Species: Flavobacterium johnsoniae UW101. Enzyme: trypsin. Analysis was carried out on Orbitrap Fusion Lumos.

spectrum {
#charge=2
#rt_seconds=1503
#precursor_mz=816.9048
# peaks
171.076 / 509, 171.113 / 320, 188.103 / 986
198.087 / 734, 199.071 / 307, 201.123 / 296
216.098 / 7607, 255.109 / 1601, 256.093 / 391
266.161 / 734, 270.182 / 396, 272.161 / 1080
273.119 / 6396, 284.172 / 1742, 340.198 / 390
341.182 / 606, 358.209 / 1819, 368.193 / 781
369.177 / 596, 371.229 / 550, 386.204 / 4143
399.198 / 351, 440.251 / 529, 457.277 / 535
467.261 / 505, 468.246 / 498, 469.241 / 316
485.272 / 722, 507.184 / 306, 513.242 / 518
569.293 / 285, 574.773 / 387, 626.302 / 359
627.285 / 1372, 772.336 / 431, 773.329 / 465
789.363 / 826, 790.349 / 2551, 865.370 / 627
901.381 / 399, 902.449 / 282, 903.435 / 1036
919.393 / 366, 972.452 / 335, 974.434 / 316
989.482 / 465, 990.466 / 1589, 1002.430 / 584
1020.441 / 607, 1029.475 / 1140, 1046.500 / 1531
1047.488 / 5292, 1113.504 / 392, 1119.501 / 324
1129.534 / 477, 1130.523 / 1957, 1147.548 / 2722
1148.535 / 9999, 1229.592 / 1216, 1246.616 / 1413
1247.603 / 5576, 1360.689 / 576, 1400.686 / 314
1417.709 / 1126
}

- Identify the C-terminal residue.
  K (lysine).

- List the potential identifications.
  1. NTGLVTGSIYNNN[Deamidated]HK (prob. 98%)

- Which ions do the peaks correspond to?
  y2+ = 284.172, y3+ = 399.198, y4+ = 513.242, y5+ = 627.285, y6+ = 790.349, y7+ = 903.435, y8+ = 990.466, y9+ = 1047.488, y10+ = 1148.535, y10++ = 574.773, y11+ = 1247.603, y12+ = 1360.689, y13+ = 1417.709, b2+ = 216.098, b3+ = 273.119, b4+ = 386.204, b5+ = 485.272, y2-H2O+ = 266.161, y6-NH3+ = 773.329, y8-H2O+ = 972.452, y9-H2O+ = 1029.475, y10-H2O+ = 1130.523, y11-H2O+ = 1229.592, y13-NH3+ = 1400.686, b2-H2O+ = 198.087, b2-NH3+ = 199.071, b3-H2O+ = 255.109, b3-NH3+ = 256.093, b4-H2O+ = 368.193, b4-NH3+ = 369.177, b5-H2O+ = 467.261, b5-NH3+ = 468.246, b6-NH3+ = 569.293, a2+ = 188.103, a4+ = 358.209, a5+ = 457.277, internal GL = 171.113, internal VT = 201.123, internal GLV = 270.182, internal TGL = 272.161, internal TGLV = 371.229, internal YNNN[Deamidated] = 507.184